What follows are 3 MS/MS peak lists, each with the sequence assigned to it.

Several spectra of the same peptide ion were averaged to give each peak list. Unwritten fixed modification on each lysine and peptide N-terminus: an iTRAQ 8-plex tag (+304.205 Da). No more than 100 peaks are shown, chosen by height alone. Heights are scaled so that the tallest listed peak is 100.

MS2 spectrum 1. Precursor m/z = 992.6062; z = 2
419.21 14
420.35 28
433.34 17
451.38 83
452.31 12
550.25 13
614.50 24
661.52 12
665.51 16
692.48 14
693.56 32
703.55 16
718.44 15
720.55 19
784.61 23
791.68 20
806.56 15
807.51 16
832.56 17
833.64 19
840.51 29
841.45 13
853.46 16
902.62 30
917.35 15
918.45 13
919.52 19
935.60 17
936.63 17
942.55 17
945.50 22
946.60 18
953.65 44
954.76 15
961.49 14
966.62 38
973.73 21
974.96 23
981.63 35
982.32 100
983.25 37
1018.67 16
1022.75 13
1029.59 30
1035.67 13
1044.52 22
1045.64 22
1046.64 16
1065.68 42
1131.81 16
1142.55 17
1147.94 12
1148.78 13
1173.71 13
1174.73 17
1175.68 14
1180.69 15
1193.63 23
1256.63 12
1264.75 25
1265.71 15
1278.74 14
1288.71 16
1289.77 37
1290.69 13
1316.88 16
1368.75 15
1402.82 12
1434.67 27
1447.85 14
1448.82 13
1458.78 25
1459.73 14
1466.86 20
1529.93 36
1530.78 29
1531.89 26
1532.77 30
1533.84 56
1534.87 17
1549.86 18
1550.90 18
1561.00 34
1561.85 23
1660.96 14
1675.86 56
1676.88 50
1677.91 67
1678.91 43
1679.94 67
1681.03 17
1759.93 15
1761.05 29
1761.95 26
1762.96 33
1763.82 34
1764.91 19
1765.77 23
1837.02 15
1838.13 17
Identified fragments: 419.21: b(1) | 433.34: y(1)-H2O | 451.38: y(1) | 452.31: y(1)+i | 550.25: y(2) | 703.55: y(4)-NH3 | 720.55: y(4) | 791.68: y(5) | 853.46: b(5) | 919.52: y(6) | 966.62: b(6) | 1018.67: y(7) | 1065.68: b(7) | 1131.81: y(8) | 1193.63: b(8) | 1264.75: b(9) | 1265.71: b(9)+i | 1278.74: y(9) | 1466.86: y(11) | 1533.84: b(12) | 1534.87: b(12)+i
Best hit: NVSTFLVQAGLVK (confident)
PTMs: only the fixed ones
Formula: C77[13C]14H154N22[15N]2O24
Theoretical neutral mass: 1983.1978 Da
Intensity explained: 21%

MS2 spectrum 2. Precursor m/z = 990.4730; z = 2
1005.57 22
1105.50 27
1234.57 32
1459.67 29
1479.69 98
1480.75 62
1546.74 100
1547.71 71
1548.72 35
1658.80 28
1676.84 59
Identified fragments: 1005.57: b(6) | 1459.67: y(11) | 1479.69: b(10) | 1480.75: b(10)+i | 1546.74: y(12) | 1547.71: y(12)+i
Best hit: ESLLEETEEDYYR (probable)
PTMs: only the fixed ones
Formula: C79[13C]7H130N19[15N]O33
Theoretical neutral mass: 1978.9314 Da
Intensity explained: 68%

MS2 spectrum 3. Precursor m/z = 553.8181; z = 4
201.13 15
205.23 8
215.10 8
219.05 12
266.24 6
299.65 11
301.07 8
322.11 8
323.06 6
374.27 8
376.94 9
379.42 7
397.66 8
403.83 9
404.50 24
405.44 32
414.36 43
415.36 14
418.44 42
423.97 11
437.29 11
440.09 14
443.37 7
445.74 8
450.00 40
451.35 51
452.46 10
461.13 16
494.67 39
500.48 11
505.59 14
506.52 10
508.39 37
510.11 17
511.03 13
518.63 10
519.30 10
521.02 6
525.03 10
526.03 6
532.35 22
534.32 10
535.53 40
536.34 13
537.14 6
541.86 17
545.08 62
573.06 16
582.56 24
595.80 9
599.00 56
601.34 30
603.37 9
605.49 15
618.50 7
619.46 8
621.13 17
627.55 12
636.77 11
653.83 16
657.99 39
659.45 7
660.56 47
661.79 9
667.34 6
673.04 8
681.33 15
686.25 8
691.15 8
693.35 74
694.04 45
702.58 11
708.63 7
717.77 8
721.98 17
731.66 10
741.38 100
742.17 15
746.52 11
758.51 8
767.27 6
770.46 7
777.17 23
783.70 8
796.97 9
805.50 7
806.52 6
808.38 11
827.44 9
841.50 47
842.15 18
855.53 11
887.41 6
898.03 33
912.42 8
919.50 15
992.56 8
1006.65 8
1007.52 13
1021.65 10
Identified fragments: 414.36: y(5)(2+) | 418.44: b(1) | 450.00: y(6)(2+) | 451.35: y(1) | 452.46: y(1)+i | 545.08: b(7)(2+) | 601.34: b(8)(2+) | 618.50: y(9)-H2O(2+) | 627.55: y(9)(2+) | 657.99: b(9)(2+) | 660.56: b(3) | 693.35: y(10)(2+) or b(10)(2+) | 721.98: b(11)(2+) | 731.66: b(4) | 741.38: y(11)(2+) | 770.46: y(4) | 777.17: y(12)(2+) | 827.44: y(5) | 841.50: y(13)(2+) | 898.03: y(14)(2+)
Best hit: ILEAPMEIIAGGDFK (confident)
PTMs: only the fixed ones
Formula: C87[13C]14H166N22[15N]2O28S
Theoretical neutral mass: 2211.2435 Da
Intensity explained: 40%

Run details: The biological source of the sample is Arabidopsis thaliana. Fragmentation used: CID. Fragment tolerance: 0.5 m/z.